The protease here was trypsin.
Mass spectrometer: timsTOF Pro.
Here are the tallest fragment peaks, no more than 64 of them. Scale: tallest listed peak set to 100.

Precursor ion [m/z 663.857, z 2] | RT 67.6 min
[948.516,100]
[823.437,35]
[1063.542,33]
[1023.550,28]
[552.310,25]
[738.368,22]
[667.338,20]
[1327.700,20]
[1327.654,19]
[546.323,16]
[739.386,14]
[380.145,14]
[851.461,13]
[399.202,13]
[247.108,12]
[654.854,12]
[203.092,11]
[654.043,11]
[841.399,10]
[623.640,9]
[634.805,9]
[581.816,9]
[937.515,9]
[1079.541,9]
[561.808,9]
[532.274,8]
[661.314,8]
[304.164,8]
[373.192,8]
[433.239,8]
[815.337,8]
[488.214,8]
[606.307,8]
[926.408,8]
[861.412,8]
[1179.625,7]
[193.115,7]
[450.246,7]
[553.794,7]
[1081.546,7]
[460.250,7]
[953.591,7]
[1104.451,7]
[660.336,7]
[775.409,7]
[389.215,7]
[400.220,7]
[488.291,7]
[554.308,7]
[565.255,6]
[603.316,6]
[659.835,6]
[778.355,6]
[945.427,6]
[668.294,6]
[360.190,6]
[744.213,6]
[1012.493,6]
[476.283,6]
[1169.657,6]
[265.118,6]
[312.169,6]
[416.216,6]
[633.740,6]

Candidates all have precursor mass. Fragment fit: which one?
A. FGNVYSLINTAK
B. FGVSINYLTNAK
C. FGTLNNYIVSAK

Which one? B, FGVSINYLTNAK. b and y ion matches: 5 for A, 7 for B and 2 for C.

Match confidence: confident, 99%
What each peak is: 304.164 [b3], 373.192 [b4-H2O], 400.220 [int(LTNA)], 416.216 [y4-NH3], 433.239 [y4], 460.250 [y8-NH3 2+], 546.323 [y5], 561.808 [y10 2+], 581.816 [y11-NH3 2+], 654.854 [precursor-H2O 2+], 823.437 [y7], 1023.550 [y9], 1179.625 [y11]
Probably co-isolated: YTDPIADYLTR (2+, m/z 664.33): 265.118 [b2], 380.145 [b3], 552.310 [y4], 661.314 [b6], 667.338 [y5], 851.461 [y7], 948.516 [y8], 1063.542 [y9]